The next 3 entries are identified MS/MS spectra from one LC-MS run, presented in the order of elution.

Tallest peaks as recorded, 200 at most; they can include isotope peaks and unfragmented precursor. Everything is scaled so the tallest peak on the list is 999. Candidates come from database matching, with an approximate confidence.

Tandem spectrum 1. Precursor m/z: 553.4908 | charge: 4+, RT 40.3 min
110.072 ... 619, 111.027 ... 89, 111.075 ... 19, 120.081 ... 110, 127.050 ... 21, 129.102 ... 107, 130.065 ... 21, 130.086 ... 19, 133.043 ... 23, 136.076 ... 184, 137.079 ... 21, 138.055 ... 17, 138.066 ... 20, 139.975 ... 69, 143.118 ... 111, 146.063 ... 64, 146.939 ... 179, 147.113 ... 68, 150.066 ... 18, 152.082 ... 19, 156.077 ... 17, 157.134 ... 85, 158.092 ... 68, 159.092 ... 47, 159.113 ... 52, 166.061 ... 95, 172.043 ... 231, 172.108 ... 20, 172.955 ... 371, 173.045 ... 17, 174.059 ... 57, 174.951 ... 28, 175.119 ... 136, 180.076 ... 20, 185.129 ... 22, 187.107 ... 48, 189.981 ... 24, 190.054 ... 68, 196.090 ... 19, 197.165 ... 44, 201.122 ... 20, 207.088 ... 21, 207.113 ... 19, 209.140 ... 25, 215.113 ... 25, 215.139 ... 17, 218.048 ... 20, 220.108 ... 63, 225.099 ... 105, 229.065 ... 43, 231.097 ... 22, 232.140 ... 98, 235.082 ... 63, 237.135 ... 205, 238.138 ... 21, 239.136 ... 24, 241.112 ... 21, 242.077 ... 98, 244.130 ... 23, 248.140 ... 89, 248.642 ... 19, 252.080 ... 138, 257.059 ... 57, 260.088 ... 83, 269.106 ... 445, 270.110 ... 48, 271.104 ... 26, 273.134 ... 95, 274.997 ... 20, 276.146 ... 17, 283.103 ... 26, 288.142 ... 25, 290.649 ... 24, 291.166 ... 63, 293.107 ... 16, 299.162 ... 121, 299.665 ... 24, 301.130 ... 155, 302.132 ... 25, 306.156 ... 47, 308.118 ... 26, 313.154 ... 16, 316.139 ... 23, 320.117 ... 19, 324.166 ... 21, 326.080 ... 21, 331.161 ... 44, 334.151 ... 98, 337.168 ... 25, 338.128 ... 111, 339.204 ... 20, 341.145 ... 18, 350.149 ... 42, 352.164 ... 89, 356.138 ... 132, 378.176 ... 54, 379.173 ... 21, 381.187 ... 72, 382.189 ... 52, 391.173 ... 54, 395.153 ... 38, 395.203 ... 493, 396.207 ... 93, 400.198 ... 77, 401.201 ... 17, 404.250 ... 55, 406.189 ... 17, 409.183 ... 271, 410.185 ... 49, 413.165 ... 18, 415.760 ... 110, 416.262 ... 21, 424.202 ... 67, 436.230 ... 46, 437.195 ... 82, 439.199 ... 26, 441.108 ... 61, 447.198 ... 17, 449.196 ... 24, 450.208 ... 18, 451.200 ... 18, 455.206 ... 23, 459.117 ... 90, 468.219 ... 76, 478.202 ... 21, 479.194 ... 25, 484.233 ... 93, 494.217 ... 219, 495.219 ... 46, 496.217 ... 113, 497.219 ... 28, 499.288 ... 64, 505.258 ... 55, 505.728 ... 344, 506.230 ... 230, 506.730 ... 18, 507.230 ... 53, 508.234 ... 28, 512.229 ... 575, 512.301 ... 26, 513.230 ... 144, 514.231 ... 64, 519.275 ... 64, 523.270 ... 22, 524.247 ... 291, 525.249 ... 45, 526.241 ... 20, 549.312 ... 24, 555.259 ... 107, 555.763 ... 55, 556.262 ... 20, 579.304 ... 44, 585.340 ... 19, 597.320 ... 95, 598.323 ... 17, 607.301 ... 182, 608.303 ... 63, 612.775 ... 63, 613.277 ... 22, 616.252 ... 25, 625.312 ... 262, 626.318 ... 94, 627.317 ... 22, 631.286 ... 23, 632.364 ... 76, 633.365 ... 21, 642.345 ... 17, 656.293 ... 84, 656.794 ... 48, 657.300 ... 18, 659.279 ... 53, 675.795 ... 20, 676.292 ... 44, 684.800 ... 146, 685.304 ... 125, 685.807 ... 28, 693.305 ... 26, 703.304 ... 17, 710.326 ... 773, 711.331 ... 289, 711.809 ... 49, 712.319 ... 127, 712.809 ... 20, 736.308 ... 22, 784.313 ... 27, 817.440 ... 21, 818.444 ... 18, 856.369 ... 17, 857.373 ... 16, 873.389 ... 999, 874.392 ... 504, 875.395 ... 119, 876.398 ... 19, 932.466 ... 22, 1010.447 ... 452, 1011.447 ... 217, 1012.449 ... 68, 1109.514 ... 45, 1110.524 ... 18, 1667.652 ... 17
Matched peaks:
m/z 873.389: y6
m/z 710.326: y5
m/z 110.072: immonium H
m/z 874.392: y6 13C
m/z 395.203: y3
m/z 1010.447: y7
m/z 505.728: y7^2+
m/z 524.247: y4
m/z 711.331: y5 13C
m/z 506.230: y17^4+
m/z 1011.447: y7 13C
m/z 237.135: int VH
m/z 136.076: immonium Y
m/z 301.130: int HY
m/z 684.800: y11^2+
m/z 175.119: y1
m/z 685.304: y11^2+ 13C
m/z 875.395: y6 13C2
m/z 555.259: y8^2+
m/z 225.099: int HS
m/z 242.077: int GSD-H2O
m/z 232.140: y2
m/z 273.134: int HY-CO
m/z 396.207: y3 13C
m/z 352.164: int DVH
m/z 656.293: y10^2+
m/z 260.088: int GSD
m/z 437.195: y6^2+
m/z 400.198: int VHY
m/z 381.187: int HSVG
m/z 1012.449: y7 13C2
m/z 158.092: y1-NH3
m/z 190.054: b1
m/z 612.775: y9^2+
m/z 555.763: y8^2+ 13C
m/z 378.176: y3-NH3
m/z 159.113: int SV-CO
m/z 656.794: y10^2+ 13C
m/z 187.107: int SV
m/z 306.156: int HSV-H2O
m/z 159.092: immonium W
m/z 1109.514: y8
m/z 525.249: y4 13C
m/z 676.292: y11-NH3^2+
m/z 350.149: int YW
m/z 685.807: y11^2+ 13C2
m/z 693.305: y5-NH3
m/z 215.113: y2-NH3
m/z 302.132: int SDV
m/z 479.194: int YWE
m/z 209.140: int VH-CO
m/z 616.252: int HYWE
m/z 244.130: int SVG
m/z 133.043: immonium C(cam)
m/z 613.277: y9^2+ 13C
m/z 238.138: int VH 13C
m/z 137.079: immonium Y 13C
m/z 207.088: int HS-H2O
m/z 324.166: int HSV
m/z 675.795: y11-H2O^2+
m/z 556.262: y8^2+ 13C2
m/z 876.398: y6 13C3
m/z 111.075: immonium H 13C
m/z 450.208: y15^4+
m/z 657.300: y10^2+ 13C2
m/z 1110.524: y8 13C
m/z 856.369: y6-NH3
m/z 401.201: int VHY 13C
m/z 857.373: y6-NH3 13C
Leading candidate: [+42.0106]-M[+15.9949]HSVGIC[+57.0215]GSDVHYWEYGR
P(correct): 0.99
Alternative assignments: none
Molecular formula: C96H135N27O30S2
From protein: Sorbitol dehydrogenase (SORD, Q00796)
Residues: 39-56
Precursor neutral mass: 2209.934 Da

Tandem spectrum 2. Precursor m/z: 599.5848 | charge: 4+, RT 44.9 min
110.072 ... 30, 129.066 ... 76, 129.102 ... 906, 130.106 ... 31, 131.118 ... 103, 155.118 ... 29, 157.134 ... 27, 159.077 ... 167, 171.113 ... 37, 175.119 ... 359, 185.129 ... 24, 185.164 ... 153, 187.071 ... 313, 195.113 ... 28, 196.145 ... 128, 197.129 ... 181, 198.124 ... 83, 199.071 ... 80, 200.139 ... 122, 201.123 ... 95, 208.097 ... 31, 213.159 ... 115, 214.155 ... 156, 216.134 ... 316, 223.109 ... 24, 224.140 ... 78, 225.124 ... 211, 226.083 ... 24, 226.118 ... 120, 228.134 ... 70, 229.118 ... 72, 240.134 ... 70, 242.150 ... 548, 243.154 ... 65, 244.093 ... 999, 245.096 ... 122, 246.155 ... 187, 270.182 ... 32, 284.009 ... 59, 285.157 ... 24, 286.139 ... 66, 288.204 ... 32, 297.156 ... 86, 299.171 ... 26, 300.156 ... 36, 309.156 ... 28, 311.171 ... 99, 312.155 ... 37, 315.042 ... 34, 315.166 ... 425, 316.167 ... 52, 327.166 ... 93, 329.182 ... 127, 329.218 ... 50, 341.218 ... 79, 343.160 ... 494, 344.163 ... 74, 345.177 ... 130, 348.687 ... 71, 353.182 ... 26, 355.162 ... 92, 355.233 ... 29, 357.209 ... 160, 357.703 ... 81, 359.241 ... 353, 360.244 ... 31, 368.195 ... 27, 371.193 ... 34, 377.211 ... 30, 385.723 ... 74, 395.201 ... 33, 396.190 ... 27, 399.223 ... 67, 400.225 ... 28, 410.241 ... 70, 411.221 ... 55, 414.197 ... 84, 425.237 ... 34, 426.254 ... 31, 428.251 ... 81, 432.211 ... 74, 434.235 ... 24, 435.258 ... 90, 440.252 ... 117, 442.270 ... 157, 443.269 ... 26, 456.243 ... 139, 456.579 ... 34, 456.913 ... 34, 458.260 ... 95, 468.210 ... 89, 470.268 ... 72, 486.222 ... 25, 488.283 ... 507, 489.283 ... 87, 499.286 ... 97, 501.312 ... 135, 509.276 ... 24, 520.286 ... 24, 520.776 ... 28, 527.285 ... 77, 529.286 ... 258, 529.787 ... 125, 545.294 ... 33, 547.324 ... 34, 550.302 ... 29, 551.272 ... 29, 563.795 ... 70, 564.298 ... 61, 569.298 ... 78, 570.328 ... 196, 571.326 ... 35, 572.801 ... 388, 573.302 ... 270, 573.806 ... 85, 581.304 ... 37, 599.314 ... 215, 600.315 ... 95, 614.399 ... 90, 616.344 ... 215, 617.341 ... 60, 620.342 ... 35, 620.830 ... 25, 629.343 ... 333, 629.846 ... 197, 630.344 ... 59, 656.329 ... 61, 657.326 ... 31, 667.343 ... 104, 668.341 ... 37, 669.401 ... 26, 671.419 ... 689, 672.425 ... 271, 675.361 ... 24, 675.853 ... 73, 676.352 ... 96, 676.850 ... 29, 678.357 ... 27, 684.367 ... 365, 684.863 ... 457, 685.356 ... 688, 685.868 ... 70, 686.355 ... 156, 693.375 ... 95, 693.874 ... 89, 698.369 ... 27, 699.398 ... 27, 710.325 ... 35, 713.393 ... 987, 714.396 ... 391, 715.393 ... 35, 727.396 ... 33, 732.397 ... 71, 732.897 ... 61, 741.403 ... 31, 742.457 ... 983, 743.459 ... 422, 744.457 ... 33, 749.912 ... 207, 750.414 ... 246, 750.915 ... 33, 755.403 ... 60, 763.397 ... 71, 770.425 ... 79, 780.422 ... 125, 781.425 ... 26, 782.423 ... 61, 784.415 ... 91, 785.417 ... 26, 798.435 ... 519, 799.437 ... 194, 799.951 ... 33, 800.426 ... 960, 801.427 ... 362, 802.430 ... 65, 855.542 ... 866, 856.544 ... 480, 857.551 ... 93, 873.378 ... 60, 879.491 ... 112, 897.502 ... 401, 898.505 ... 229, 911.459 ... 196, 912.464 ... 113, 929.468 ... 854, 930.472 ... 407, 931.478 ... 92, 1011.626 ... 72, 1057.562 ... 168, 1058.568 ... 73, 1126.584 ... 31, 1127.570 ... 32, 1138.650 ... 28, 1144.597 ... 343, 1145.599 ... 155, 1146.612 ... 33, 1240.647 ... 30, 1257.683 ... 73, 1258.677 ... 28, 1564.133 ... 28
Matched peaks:
m/z 244.093: int GAD
m/z 713.393: y6
m/z 800.426: y7
m/z 929.468: y8
m/z 685.356: b7
m/z 242.150: int LQ
m/z 798.435: b8
m/z 488.283: y4
m/z 684.863: y12-NH3^2+
m/z 930.472: y8 13C
m/z 897.502: b9
m/z 714.396: y6 13C
m/z 572.801: y10^2+
m/z 684.367: y12-H2O^2+
m/z 801.427: y7 13C
m/z 175.119: y1
m/z 359.241: y3
m/z 1144.597: y10
m/z 629.343: y11^2+
m/z 216.134: int SK
m/z 187.071: int AD
m/z 573.302: y10^2+ 13C
m/z 529.286: y9^2+
m/z 750.414: y13^2+ 13C
m/z 898.505: b9 13C
m/z 616.344: y5
m/z 749.912: y13^2+
m/z 629.846: y11^2+ 13C
m/z 570.328: b6
m/z 911.459: y8-H2O
m/z 799.437: b8 13C
m/z 246.155: y2
m/z 1057.562: y9
m/z 159.077: int AD-CO
m/z 442.270: b4
m/z 214.155: int LQ-CO
m/z 686.355: b7 13C
m/z 1145.599: y10 13C
m/z 185.164: int LV-CO
m/z 345.177: int SKE
m/z 329.182: b3
m/z 780.422: b8-H2O
m/z 529.787: y9^2+ 13C
m/z 200.139: b2
m/z 245.096: int GAD 13C
m/z 226.118: int PQ
m/z 440.252: b9-H2O^2+
m/z 213.159: int LV
m/z 912.464: y8-H2O 13C
m/z 879.491: b9-H2O
m/z 667.343: b7-H2O
m/z 311.171: b3-H2O
m/z 499.286: b5
m/z 201.123: int IS
m/z 458.260: int ISKE
m/z 693.375: y12^2+
m/z 327.166: int SKE-H2O
m/z 931.478: y8 13C2
m/z 355.162: int PQE
m/z 693.874: y12^2+ 13C
m/z 489.283: y4 13C
m/z 573.806: y10^2+ 13C2
m/z 198.124: int PQ-CO
m/z 428.251: int KEIG
m/z 341.218: int VLQ
m/z 129.066: int GA
m/z 432.211: int SKES
m/z 1058.568: y9 13C
m/z 1257.683: y11
m/z 229.118: int DL
m/z 470.268: y4-H2O
m/z 348.687: y6-NH3^2+
m/z 563.795: y10-H2O^2+
m/z 399.223: int ADLV
m/z 802.430: y7 13C2
m/z 243.154: int LQ 13C
m/z 782.423: y7-H2O
m/z 564.298: y10-H2O^2+ 13C
m/z 617.341: y5 13C
m/z 630.344: y11^2+ 13C2
m/z 329.218: int ISK
m/z 312.155: b3-NH3
m/z 171.113: int IG
m/z 668.341: b7-H2O 13C
m/z 300.156: int EIG
m/z 571.326: b6 13C
m/z 620.342: y11-H2O^2+
m/z 371.193: int QEI
m/z 425.237: b4-NH3
m/z 750.915: y13^2+ 13C2
m/z 1146.612: y10 13C2
m/z 1127.570: y10-NH3
m/z 1126.584: y10-H2O
m/z 741.403: y13-NH3^2+
m/z 360.244: y3 13C
m/z 1240.647: y11-NH3
m/z 355.233: int LQI
m/z 1258.677: y11 13C
m/z 400.225: int ADLV 13C
m/z 520.776: y9-NH3^2+
m/z 1138.650: b11
m/z 157.134: int IA-CO
m/z 443.269: b4 13C
m/z 781.425: b8-H2O 13C
m/z 353.182: int QEI-H2O
m/z 620.830: y11-NH3^2+
m/z 185.129: int IA
Leading candidate: AKEIGADLVLQISKESPQEIAR
P(correct): 0.99
Alternative assignments: none
Molecular formula: C104H179N29O35
From protein: Sorbitol dehydrogenase (SORD, Q00796)
Residues: 213-234
Precursor neutral mass: 2394.310 Da

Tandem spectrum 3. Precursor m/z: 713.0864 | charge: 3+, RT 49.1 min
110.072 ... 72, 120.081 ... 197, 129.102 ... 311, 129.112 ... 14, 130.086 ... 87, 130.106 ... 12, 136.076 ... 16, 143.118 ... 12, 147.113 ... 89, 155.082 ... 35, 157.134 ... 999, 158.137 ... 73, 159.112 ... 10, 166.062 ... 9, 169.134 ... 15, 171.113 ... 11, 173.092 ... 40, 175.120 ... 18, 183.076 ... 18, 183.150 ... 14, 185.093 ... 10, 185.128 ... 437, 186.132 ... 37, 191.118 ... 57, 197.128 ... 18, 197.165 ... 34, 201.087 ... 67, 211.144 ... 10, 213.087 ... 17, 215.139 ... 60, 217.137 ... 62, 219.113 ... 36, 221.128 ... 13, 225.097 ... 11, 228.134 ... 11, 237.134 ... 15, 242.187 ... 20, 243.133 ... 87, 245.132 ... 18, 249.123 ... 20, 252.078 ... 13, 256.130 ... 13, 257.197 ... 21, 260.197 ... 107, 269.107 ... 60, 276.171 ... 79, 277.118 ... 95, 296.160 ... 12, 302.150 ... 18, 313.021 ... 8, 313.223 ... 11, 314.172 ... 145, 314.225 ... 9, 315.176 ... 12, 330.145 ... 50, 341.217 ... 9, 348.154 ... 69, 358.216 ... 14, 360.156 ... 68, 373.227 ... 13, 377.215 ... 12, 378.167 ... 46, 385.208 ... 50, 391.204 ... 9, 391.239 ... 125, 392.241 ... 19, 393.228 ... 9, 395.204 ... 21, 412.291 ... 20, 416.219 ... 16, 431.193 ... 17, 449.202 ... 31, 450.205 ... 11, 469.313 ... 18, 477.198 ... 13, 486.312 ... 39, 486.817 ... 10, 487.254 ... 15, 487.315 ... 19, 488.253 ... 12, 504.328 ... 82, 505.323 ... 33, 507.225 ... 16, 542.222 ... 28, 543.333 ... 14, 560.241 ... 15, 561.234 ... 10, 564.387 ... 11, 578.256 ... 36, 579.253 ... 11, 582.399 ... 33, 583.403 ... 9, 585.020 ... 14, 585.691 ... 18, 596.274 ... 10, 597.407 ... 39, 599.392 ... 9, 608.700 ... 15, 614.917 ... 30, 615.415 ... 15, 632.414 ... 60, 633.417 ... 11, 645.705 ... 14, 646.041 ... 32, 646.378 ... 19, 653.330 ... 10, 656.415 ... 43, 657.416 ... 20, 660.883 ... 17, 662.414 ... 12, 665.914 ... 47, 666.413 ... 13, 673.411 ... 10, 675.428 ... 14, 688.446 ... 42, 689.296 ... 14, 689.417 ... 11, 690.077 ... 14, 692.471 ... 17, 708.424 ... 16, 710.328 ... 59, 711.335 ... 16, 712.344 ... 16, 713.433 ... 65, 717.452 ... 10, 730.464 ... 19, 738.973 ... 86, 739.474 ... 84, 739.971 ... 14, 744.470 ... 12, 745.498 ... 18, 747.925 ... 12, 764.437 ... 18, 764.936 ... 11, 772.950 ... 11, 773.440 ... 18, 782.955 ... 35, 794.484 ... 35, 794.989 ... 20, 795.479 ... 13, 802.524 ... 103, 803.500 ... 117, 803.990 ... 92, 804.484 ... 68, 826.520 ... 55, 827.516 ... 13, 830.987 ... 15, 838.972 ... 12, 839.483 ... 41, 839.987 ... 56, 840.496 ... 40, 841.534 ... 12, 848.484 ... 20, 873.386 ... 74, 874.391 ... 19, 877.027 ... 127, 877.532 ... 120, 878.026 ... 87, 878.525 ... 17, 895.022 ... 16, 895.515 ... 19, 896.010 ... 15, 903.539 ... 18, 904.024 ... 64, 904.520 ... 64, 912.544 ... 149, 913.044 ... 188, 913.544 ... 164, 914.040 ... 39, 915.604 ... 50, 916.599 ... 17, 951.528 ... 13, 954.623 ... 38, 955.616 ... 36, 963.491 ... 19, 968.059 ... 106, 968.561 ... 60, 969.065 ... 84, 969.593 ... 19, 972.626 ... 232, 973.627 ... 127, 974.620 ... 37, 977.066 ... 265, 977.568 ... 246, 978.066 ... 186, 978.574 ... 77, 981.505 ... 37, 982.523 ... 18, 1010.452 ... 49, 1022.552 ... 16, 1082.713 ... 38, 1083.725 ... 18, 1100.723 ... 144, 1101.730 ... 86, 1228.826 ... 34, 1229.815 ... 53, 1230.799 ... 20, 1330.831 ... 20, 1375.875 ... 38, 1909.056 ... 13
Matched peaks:
m/z 157.134: a2
m/z 185.128: b2
m/z 129.102: y1-H2O
m/z 977.066: y17^2+
m/z 977.568: y17^2+ 13C
m/z 972.626: y9
m/z 120.081: immonium F
m/z 913.044: y16^2+ 13C
m/z 978.066: y17^2+ 13C2
m/z 913.544: y16^2+ 13C2
m/z 912.544: y16^2+
m/z 314.172: b3
m/z 1100.723: y10
m/z 877.027: y15^2+
m/z 973.627: y9 13C
m/z 391.239: y3
m/z 877.532: y15^2+ 13C
m/z 803.500: y14^2+
m/z 260.197: y2
m/z 968.059: y17-H2O^2+
m/z 802.524: y7
m/z 277.118: int FE
m/z 147.113: y1
m/z 130.086: y1-NH3
m/z 878.026: y15^2+ 13C2
m/z 243.133: int LE
m/z 738.973: y13^2+
m/z 1101.730: y10 13C
m/z 739.474: y13^2+ 13C
m/z 969.065: y17-H2O^2+ 13C2
m/z 504.328: y4
m/z 276.171: int FK
m/z 978.574: y17^2+ 13C3
m/z 158.137: a2 13C
m/z 348.154: int EAF
m/z 360.156: int FET-H2O
m/z 201.087: int EA
m/z 904.024: y16-NH3^2+
m/z 904.520: y16-NH3^2+ 13C
m/z 217.137: int IM-CO
m/z 632.414: y5
m/z 215.139: int LE-CO
m/z 968.561: y17-H2O^2+ 13C
m/z 191.118: int AF-CO
m/z 330.145: int EAF-H2O
m/z 915.604: y8
m/z 385.208: b4
m/z 378.167: int FET
m/z 688.446: y12^2+
m/z 173.092: int EA-CO
m/z 914.040: y16^2+ 13C3
m/z 486.312: y4-H2O
m/z 1375.875: y12
m/z 186.132: b2 13C
m/z 219.113: int AF
m/z 794.484: y14-H2O^2+
m/z 1228.826: y11
m/z 449.202: int AFET
m/z 614.917: y11^2+
m/z 257.197: int KK
m/z 794.989: y14-H2O^2+ 13C
m/z 412.291: int LGLK
m/z 249.123: int TF
m/z 242.187: y2-H2O
m/z 487.315: y4-H2O 13C
m/z 730.464: y13-NH3^2+
m/z 392.241: y3 13C
m/z 745.498: y6
m/z 183.076: int EA-H2O
m/z 245.132: int IM
m/z 903.539: y16-H2O^2+
m/z 916.599: y8 13C
m/z 878.525: y15^2+ 13C3
m/z 608.700: y16^3+
m/z 615.415: y11^2+ 13C
m/z 358.216: int IML
m/z 739.971: y13^2+ 13C2
m/z 373.227: y3-H2O
m/z 221.128: int TF-CO
m/z 477.198: int EAFE
m/z 143.118: int GL-CO
m/z 296.160: b3-H2O
m/z 315.176: b3 13C
m/z 130.106: y1-H2O 13C
m/z 450.205: int AFET 13C
m/z 633.417: y5 13C
m/z 228.134: int GLG
m/z 171.113: int GL
m/z 341.217: int GLGL
Leading candidate: ALEAFETFKKGLGLKIMLK
P(correct): 0.99
Alternative assignments: none
Molecular formula: C101H169N23O25S
From protein: Sorbitol dehydrogenase (SORD, Q00796)
Residues: 331-349
Precursor neutral mass: 2136.237 Da

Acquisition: Organism of origin: Homo sapiens. The digest was prepared with trypsin. The fragmentation method was HCD.